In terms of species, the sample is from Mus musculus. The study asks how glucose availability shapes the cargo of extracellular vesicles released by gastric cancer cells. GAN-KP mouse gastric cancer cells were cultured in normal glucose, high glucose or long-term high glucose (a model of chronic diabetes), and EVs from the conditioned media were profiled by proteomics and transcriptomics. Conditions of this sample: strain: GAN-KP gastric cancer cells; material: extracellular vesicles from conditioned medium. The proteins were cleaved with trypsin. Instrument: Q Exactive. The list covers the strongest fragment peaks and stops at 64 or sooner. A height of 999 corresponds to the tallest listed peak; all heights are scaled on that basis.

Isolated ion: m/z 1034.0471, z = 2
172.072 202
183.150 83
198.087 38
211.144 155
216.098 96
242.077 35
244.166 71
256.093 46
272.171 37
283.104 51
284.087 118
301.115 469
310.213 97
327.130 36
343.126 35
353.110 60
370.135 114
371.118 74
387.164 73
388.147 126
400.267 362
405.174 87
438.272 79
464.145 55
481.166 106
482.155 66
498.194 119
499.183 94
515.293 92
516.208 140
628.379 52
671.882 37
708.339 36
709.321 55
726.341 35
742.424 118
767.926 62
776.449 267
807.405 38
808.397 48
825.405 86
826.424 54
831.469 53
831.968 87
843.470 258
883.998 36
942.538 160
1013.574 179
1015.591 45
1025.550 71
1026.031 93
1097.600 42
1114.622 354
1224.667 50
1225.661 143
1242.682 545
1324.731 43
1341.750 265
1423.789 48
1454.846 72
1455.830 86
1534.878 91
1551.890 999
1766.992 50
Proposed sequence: NGESQPLVQTAVTNIDRPK
Confidence in the match: very high
Modifications: none; Chemical formula: C87H147N27O31; Theoretical neutral mass: 2066.0756 Da; Precursor neutral mass: 2066.080 Da; Order not shown by the fragments: N1-G2, P18-K19
Explained peaks: 172.072 (b2) | 183.150 (internal PL-CO) | 198.087 (internal SQ-H2O) | 211.144 (internal PL) | 216.098 (internal SQ) | 244.166 (y2) | 283.104 (b3-H2O) | 284.087 (b3-NH3) | 301.115 (b3) | 310.213 (internal PLV) | 370.135 (b4-H2O) | 371.118 (b4-NH3) | 388.147 (b4) | 400.267 (y3) | 438.272 (internal QPLV) | 498.194 (b5-H2O) | 499.183 (b5-NH3) | 515.293 (y4) | 516.208 (b5) | 628.379 (y5) | 708.339 (b7-H2O) | 709.321 (b7-NH3) | 726.341 (b7) | 742.424 (y6) | 776.449 (y14++) | 807.405 (b8-H2O) | 825.405 (b8) | 831.469 (y15-H2O++) | 831.968 (y15-NH3++) | 843.470 (y7) | 883.998 (y16++) | 942.538 (y8) | 1013.574 (y9) | 1097.600 (y10-NH3) | 1114.622 (y10) | 1224.667 (y11-H2O) | 1225.661 (y11-NH3) | 1242.682 (y11) | 1324.731 (y12-NH3) | 1341.750 (y12) | 1454.846 (y13) | 1551.890 (y14) | 1766.992 (y16)